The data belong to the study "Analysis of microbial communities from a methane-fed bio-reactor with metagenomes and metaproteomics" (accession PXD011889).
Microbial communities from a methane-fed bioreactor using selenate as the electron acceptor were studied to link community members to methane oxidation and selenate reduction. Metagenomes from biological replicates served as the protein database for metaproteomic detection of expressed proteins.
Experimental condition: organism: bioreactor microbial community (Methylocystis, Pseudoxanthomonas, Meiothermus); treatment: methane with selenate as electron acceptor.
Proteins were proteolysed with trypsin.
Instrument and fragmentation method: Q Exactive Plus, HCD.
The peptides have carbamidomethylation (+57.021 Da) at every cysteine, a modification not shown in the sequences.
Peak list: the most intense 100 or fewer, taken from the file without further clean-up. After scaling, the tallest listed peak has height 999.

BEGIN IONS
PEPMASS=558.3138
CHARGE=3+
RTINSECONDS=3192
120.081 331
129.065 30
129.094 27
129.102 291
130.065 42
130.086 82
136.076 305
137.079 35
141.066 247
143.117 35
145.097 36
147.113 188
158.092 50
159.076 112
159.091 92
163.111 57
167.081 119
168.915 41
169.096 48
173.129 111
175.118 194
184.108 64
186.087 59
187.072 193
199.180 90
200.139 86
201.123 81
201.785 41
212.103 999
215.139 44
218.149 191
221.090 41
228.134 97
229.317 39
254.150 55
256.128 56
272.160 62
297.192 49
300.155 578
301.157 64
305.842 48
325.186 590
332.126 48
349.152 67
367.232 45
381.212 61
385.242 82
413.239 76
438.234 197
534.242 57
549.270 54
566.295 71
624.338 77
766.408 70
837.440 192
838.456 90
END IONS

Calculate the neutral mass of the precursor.
1671.920 Da, found by subtracting 1.00728 from the m/z and multiplying the difference by 3.

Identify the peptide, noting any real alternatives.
{"ADLIPNLVATVQGYAK": "99%"}

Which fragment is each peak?
129.102 y1-H2O; 130.086 y1-NH3; 136.076 imm Y; 137.079 imm Y isotope; 147.113 y1; 159.076 a2; 187.072 b2; 200.139 y2-H2O; 201.123 y2-NH3; 218.149 y2; 272.160 a3; 300.155 b3; 301.157 b3 isotope; 325.186 int(IPN); 349.152 int(QGY); 381.212 y3; 385.242 a4; 413.239 b4; 438.234 y4; 549.270 y5-NH3; 566.295 y5; 624.338 b6; 766.408 y7; 837.440 y8

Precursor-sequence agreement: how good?
Calculation gives m/z 558.3138, hence an error of 0.0 ppm.

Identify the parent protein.
LemA family protein (LMG27198_11350, A0A9W6GSA1, Methylocystis echinoides), residues 50 to 65.